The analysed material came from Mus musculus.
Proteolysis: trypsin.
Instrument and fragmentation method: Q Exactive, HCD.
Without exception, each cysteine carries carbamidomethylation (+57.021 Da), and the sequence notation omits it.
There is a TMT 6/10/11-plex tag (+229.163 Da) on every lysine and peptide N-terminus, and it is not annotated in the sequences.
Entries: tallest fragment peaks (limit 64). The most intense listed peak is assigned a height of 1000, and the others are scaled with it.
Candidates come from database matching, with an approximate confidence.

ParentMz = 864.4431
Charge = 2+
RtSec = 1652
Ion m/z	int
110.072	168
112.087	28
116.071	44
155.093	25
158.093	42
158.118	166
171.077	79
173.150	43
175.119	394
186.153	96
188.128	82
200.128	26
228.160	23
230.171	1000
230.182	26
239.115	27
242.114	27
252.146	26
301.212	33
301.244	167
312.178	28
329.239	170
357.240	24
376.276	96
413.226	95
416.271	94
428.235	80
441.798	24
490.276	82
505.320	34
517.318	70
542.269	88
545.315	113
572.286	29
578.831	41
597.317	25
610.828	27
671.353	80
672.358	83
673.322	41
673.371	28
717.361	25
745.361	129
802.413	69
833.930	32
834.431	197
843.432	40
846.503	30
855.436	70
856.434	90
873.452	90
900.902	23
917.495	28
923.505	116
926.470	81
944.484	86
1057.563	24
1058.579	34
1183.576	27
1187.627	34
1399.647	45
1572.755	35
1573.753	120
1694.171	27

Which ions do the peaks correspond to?
175.12: y(1) +R
312.18: y(2) +H
413.23: y(3) +T
542.27: y(4) +E
855.44: y(7) +ALE
926.47: y(8) +A
1183.58: y(10) +QE
1399.65: y(12) +SE
329.24: b(1) +V
416.27: b(2) +S
545.32: b(3) +E
673.37: b(4) +Q
802.41: b(5) +E
873.45: b(6) +A
944.48: b(7) +A
158.09: y(1)-NH3
856.43: b(6)-NH3
301.24: a(1)
517.32: a(3)
110.07: imm(H)
112.09: imm(R-NH3)
230.17: whole tag

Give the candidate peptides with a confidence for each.
VSEQEAALEETHR
Probability: 99%
Next best: none found

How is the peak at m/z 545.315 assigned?
For m/z 545.315, the assignment is b(3): the first 3 residues (VSE), charge 1+.

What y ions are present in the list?
y1, y2, y3, y4, y7, y8, y10 and y12.

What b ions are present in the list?
b1, b2, b3, b4, b5, b6 and b7.